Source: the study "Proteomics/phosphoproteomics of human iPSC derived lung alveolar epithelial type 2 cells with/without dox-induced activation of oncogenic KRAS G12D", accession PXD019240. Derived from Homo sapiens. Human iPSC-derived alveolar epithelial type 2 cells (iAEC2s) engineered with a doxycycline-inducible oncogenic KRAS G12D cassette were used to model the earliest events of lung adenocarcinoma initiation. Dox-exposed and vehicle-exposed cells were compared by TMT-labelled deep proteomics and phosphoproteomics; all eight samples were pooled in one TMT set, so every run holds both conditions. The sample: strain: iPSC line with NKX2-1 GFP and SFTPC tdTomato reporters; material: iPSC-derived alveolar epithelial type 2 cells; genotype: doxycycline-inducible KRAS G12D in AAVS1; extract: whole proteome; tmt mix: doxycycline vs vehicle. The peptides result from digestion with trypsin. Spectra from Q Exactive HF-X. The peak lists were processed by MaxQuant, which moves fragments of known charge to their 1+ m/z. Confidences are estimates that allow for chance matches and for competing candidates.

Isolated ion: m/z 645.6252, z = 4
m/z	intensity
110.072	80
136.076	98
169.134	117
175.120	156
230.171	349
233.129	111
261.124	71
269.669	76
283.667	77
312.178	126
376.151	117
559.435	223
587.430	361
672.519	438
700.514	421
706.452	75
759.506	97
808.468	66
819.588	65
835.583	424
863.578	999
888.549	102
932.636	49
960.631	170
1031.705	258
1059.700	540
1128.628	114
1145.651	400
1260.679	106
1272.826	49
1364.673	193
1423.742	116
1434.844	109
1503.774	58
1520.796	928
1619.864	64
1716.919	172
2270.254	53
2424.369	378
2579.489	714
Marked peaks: y1+ +R 175.120, y4+ +LK[TMT6plex]N 759.506, y5+ +E 888.549, y7+ +QE 1145.651, y8+ +D 1260.679, y9+ +Y 1423.742, y10+ +P 1520.796, y11+ +V 1619.864, y12+ +P 1716.919, b1+ +[TMT6plex]-K[TMT6plex] 587.430, b2+ +I 700.514, b3+ +Y 863.578, b4+ +P 960.631, b5+ +V 1059.700, b8+ +PYD 1434.844, y7-NH3+ 1128.628, y10-NH3+ 1503.774, a1+ 559.435, a2+ 672.519, a3+ 835.583, a4+ 932.636, a5+ 1031.705, parent+ 2579.489, int YP-CO 233.129, int YP 261.124, int PYD 376.151, Imm-Y 136.076, whole tag 230.171
Proposed peptides:
1. [TMT6plex]-K[TMT6plex]IYPVPYDQEELK[TMT6plex]NR	0.99
Molecular formula: C110[13C]12H194N25[15N]3O32
Calculated mass: 2578.4728 Da
Bond coverage: 11 of 14
Organism: Homo sapiens
Order not fixed by the main ion series: Q9-E10, L12-N14